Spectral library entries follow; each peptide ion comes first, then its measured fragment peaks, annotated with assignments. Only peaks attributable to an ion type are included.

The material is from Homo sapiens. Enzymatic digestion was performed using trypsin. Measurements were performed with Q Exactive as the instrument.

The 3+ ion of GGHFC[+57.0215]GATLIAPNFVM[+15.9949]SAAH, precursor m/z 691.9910
156.077 , 88 <y(1)>
212.103 , 76 <internal PN>
227.114 , 24 <y(2)>
252.109 , 32 <b(3)>
359.171 , 42 <internal PNF>
385.183 , 19 <y(4)>
399.179 , 18 <b(4)>
458.239 , 22 <internal PNFV>
468.220 , 20 <y(5)-64>
532.219 , 40 <y(5)>
631.286 , 25 <y(6)>
687.267 , 17 <b(7)>
770.302 , 56 <b(8)-18>
778.352 , 28 <y(7)>
788.313 , 50 <b(8)>
873.397 , 20 <a(9)>
883.389 , 59 <b(9)-18>
892.400 , 21 <y(8)>
901.400 , 100 <b(9)>
925.456 , 32 <y(9)-64>
989.450 , 68 <y(9)>
1014.478 , 20 <b(10)>
Confidence: very high

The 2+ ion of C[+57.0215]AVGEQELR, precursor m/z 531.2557
86.097 , 23 <imm L/I>
133.043 , 30 <a(1)>
175.119 , 17 <y(1)>
204.080 , 90 <a(2)>
232.075 , 66 <b(2)>
288.203 , 22 <y(2)>
331.143 , 25 <b(3)>
545.307 , 17 <y(4)>
674.347 , 10 <y(5)>
731.368 , 100 <y(6)>
830.436 , 82 <y(7)>
901.472 , 12 <y(8)>
Confidence: very high